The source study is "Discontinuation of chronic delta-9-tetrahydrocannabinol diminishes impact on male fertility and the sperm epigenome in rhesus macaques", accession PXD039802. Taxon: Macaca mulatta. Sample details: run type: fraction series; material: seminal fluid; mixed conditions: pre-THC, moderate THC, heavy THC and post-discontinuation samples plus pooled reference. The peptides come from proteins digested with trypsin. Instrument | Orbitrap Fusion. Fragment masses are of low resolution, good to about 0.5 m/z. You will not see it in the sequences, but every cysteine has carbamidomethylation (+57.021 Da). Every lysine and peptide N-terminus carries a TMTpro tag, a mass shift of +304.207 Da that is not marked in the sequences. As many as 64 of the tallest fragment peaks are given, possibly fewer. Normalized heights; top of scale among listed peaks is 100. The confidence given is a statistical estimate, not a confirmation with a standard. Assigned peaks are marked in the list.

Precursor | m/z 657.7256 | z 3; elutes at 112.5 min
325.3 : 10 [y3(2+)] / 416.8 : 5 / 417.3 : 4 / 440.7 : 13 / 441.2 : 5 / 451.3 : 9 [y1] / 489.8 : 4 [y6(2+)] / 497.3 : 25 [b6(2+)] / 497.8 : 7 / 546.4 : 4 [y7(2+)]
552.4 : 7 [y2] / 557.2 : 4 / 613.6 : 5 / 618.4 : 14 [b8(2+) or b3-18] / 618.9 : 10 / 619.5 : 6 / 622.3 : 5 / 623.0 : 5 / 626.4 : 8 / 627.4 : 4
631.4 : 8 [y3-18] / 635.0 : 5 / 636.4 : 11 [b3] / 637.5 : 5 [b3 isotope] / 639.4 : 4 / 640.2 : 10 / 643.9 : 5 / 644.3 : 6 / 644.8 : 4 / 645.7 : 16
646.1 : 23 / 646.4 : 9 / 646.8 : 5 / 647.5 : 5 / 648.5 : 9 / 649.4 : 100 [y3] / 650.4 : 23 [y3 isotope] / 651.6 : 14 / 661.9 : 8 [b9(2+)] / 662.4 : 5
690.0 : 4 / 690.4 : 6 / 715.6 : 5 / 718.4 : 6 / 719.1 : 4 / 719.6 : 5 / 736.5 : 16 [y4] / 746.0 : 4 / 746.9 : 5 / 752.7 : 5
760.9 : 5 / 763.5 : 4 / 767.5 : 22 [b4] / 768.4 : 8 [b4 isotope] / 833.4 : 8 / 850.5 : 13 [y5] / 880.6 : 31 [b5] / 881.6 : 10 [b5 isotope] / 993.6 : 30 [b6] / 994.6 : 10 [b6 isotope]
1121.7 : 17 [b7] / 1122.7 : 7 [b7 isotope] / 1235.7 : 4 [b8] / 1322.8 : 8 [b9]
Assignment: FLAMLLQNSPTK (prob. 0.99)
Theoretical neutral mass: 1970.1520 Da
Measured neutral mass: 1970.155 Da
Residues the ladder does not order: F1-A3